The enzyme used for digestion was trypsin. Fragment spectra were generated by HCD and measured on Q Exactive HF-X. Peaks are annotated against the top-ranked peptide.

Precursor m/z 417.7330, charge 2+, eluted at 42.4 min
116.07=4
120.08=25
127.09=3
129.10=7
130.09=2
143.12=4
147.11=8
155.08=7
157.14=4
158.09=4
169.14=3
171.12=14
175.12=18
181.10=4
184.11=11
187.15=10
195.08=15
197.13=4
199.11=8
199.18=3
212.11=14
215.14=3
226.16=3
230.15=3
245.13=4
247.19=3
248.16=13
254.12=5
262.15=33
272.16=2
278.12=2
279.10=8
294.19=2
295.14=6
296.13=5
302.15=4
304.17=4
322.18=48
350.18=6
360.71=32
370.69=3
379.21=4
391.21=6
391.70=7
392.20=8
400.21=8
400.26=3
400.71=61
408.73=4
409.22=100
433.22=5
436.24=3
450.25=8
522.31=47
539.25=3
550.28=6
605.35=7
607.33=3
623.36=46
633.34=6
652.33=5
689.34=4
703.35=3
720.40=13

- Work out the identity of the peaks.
  y3	409.22
y4	522.31
y5	623.36
y2	262.15
y6++	360.71
immonium F	120.08
y1	175.12
b2-NH3	195.08
internal-PT-CO	171.12
b2	212.11
a2	184.11
internal-TI-CO	187.15
y3-NH3	392.20
internal-PT	199.11
y5-H2O	605.35
b3-H2O	295.14
y3-H2O	391.21
b3-NH3	296.13
internal-TI-H2O	197.13
y1-NH3	158.09
internal-PT-H2O	181.10
y2-NH3	245.13
precursor-H2O++	408.73
internal-TI	215.14

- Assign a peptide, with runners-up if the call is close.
  NPTIFSR (confident, 99%)